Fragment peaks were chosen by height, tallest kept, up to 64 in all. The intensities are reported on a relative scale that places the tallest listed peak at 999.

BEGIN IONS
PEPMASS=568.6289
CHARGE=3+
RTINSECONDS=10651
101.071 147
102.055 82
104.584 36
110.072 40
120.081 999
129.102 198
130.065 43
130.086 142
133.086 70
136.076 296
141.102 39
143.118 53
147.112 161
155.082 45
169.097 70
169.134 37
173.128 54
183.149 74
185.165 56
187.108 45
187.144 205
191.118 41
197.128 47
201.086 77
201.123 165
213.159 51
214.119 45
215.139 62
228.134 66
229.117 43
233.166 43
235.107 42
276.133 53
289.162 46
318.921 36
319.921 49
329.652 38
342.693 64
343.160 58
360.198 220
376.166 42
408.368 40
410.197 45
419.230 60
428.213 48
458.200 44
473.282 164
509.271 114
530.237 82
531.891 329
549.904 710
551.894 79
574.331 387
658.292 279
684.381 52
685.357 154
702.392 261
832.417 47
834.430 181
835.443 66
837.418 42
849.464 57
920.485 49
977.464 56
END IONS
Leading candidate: EAINVEQAFQTIARN
Probability: 99%
Chemical formula: C73H118N22O25
Calculated monoisotopic mass: 1702.8638 Da
Error: +0.6 ppm
Backbone bonds with an ion: 9 of 14
Measured neutral mass: 1702.865 Da
Order taken from the database: E1-A2, I3-N4, V5-Q7, R14-N15
Peak assignments:
Imm-F	120.08
y5	574.33
y6	702.39
y3	360.20
y4	473.28
y6-NH3	685.36
Imm-Q	101.07
b5-H2O	509.27
a1	102.06
b2	201.09
y6-H2O^2	342.69
NVE internal	343.16
y7	849.46
y6-H2O	684.38
y8	920.49
b4	428.21
y2	289.16
b8-H2O	837.42

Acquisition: Source organism: Homo sapiens. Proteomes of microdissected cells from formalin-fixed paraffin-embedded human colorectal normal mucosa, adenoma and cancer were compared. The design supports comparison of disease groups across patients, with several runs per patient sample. Recorded for this sample: material: colorectal tissue, microdissected cells (FFPE); clinical group: cancer. Method used for fragmentation: HCD.